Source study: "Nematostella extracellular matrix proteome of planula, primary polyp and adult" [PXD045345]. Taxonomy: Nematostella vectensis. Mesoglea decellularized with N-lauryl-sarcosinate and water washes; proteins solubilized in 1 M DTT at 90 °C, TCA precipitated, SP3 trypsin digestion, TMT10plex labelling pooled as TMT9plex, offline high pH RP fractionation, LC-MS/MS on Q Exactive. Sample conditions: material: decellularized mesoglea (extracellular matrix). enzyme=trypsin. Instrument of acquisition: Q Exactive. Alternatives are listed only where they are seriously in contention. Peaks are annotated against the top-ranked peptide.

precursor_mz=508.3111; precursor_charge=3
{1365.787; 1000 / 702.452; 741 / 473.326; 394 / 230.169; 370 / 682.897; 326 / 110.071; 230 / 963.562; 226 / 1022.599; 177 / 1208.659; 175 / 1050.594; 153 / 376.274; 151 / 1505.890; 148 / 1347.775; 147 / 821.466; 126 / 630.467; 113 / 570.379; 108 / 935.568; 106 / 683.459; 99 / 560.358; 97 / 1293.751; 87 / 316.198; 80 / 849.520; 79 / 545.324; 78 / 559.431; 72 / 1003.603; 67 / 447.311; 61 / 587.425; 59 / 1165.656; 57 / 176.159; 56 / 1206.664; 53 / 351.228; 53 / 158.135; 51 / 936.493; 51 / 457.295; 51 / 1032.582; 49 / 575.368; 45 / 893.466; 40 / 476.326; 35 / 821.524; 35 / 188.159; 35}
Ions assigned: [(230.169, "cleaved tag"), (376.274, "y1"), (473.326, "y2"), (559.431, "a1"), (560.358, "y3"), (587.425, "b1"), (702.452, "b2"), (821.466, "y5"), (821.524, "a3"), (849.520, "b3"), (935.568, "a4"), (936.493, "y6"), (963.562, "b4"), (1022.599, "a5"), (1032.582, "b5-18"), (1050.594, "b5")]
Candidate: [TMT6plex]-K[TMT6plex]DFNSPK[TMT6plex]
ID confidence: secure, 99%
Molecular formula: C61[13C]12H118N13[15N]3O18
Explained intensity: 47%
Cleavages seen: 6 of 6
Protein: Plectin/eS10 N-terminal domain-containing protein (NEMVEDRAFT_v1g239161, A7RLM9)
Position in protein: 25-31
Stretches of unproven order: none